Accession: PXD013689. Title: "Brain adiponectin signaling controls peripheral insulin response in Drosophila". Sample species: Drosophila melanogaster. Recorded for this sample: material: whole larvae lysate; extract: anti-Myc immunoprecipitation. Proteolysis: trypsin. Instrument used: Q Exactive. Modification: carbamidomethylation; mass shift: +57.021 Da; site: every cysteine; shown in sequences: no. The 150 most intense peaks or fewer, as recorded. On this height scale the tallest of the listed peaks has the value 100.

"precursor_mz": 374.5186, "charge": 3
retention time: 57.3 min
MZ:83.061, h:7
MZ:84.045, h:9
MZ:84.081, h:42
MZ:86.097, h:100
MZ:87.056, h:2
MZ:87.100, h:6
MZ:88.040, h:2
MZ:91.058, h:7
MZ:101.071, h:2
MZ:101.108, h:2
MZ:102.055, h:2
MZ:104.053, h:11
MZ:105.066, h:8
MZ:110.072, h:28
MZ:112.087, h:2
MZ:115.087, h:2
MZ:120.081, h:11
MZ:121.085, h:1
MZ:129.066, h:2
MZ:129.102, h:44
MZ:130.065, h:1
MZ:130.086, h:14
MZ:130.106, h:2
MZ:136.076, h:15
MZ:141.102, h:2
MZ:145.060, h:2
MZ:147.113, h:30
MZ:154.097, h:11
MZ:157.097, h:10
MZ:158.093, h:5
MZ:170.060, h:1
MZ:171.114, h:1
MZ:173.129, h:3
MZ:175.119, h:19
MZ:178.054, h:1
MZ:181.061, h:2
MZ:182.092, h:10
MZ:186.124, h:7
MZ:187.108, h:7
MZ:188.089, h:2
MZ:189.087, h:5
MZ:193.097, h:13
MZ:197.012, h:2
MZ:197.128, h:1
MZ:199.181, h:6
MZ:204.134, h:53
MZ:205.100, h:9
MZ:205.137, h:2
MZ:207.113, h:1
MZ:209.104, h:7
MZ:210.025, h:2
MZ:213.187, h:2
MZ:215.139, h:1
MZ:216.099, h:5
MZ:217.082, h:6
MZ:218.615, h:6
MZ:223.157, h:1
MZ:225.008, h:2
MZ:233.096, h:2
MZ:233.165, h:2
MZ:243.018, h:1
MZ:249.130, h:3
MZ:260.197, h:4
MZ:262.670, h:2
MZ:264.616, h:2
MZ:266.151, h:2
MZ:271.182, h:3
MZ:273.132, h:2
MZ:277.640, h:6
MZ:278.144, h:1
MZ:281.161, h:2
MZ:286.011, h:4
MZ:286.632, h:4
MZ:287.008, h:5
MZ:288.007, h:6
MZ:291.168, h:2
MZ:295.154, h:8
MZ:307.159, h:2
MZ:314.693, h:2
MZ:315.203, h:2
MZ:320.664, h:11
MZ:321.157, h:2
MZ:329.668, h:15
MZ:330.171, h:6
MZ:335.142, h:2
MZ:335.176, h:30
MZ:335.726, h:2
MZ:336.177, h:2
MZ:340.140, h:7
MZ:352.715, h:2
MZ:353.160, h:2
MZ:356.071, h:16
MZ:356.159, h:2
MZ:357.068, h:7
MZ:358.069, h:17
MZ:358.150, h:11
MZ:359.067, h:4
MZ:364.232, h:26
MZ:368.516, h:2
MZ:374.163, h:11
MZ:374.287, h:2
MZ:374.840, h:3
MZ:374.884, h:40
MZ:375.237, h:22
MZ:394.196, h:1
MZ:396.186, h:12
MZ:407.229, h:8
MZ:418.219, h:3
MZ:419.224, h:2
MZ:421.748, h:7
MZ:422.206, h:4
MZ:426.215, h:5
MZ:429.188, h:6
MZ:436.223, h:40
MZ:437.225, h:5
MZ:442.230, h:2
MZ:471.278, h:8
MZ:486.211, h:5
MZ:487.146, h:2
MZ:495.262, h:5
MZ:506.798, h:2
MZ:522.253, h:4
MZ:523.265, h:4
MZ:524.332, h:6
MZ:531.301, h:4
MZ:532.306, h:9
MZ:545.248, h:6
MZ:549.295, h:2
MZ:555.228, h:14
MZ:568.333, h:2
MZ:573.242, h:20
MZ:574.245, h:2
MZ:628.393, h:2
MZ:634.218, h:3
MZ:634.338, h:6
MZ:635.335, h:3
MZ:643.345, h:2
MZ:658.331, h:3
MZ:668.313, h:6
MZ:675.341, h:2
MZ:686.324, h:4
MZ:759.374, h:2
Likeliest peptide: GYHAGSLTMGK (99%)
Mods: none
Matched intensity: 54%
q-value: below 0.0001
Organism: Drosophila melanogaster
Precursor neutral mass: 1120.534 Da
Annotated peaks: 84.081 is imm. K-NH3 | 86.097 is imm. L/I | 87.100 is imm. L/I 13C | 101.071 is internal AG-CO | 101.108 is imm. K | 104.053 is imm. M | 110.072 is imm. H | 129.066 is internal AG | 129.102 is y1-H2O | 130.086 is y1-NH3 | 130.106 is y1-H2O 13C | 136.076 is imm. Y | 145.060 is internal GS | 147.113 is y1 | 186.124 is y2-H2O | 187.108 is y2-NH3 | 193.097 is a2 | 197.128 is internal LT-H2O | 204.134 is y2 | 205.100 is internal TM-CO | 205.137 is y2 13C | 209.104 is internal HA | 215.139 is internal LT | 216.099 is internal AGS | 218.615 is y4++ | 233.096 is internal TM | 266.151 is y5-H2O++ | 335.176 is y3 | 336.177 is y3 13C | 340.140 is b3-H2O | 358.150 is b3 | 368.516 is p-H2O+++ | 429.188 is b4 | 436.223 is y4 | 437.225 is y4 13C | 442.230 is y9-H2O++ | 486.211 is b5 | 531.301 is y5-H2O | 545.248 is a6 | 555.228 is b6-H2O | 573.242 is b6 | 574.245 is b6 13C | 658.331 is a7 | 668.313 is b7-H2O | 686.324 is b7